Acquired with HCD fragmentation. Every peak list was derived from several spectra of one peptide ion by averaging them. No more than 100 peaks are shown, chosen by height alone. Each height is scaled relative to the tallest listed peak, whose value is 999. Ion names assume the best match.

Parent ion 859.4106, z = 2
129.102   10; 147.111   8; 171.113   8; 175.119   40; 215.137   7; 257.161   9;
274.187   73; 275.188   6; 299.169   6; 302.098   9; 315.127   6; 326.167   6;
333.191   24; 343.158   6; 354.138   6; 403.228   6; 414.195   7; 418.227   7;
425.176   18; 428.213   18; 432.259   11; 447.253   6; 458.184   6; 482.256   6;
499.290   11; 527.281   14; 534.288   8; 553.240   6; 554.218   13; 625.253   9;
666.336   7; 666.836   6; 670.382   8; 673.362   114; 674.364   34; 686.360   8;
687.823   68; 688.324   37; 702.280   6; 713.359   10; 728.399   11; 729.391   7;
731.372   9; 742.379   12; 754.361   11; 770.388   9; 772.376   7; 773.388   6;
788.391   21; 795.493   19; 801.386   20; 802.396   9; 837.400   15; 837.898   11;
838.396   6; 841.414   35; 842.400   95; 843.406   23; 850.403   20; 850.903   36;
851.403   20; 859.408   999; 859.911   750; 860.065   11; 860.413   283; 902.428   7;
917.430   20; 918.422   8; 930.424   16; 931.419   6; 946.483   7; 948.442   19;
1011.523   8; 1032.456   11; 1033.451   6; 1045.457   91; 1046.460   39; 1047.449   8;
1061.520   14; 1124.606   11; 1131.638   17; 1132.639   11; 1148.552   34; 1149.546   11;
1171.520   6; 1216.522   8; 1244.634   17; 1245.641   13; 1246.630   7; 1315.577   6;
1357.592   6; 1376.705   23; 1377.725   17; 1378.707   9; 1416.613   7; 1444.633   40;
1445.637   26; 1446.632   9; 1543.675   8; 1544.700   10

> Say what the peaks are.
175.119 y1 +R, 274.187 y2 +V, 403.228 y3 +E, 673.362 y6 +GNV, 788.391 y7 +N[+0.9840], 917.430 y8 +E, 1032.456 y9 +D, 687.823 y11^2+ +WR, 215.137 b2 +IT, 686.360 b5 +EWR, 801.386 b6 +D, 930.424 b7 +E, 1045.457 b8 +N[+0.9840], 1216.522 b10 +GN, 1315.577 b11 +V, 1444.633 b12 +E, 257.161 y2-NH3, 326.167 b3-H2O, 773.388 a6, 902.428 a7, 850.403 precursor-H2O^2+, 850.903 precursor-NH3^2+, 859.408 precursor^2+, 302.098 int EN[+0.9840]G, 343.158 int NVE, 275.188 y2 isotope, 674.364 y6 isotope, 688.324 y11^2+ isotope, 802.396 b6 isotope, 851.403 precursor-NH3^2+ isotope, 859.911 precursor^2+ isotope, 860.413 precursor^2+ 2nd isotope, 918.422 y8 isotope, 931.419 b7 isotope, 1033.451 y9 isotope, 1046.460 b8 isotope, 1047.449 b8 2nd isotope, 1445.637 b12 isotope, 1446.632 b12 2nd isotope

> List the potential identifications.
ITEWRDEN[+0.9840]GNVEVR
P(correct): 0.99

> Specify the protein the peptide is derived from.
CTP synthase (pyrG, P0A7E5), residues 416 to 429.

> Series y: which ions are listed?
y1, y2, y3, y6, y7, y8, y9 and y11.

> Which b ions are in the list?
b2, b5, b6, b7, b8, b10, b11 and b12.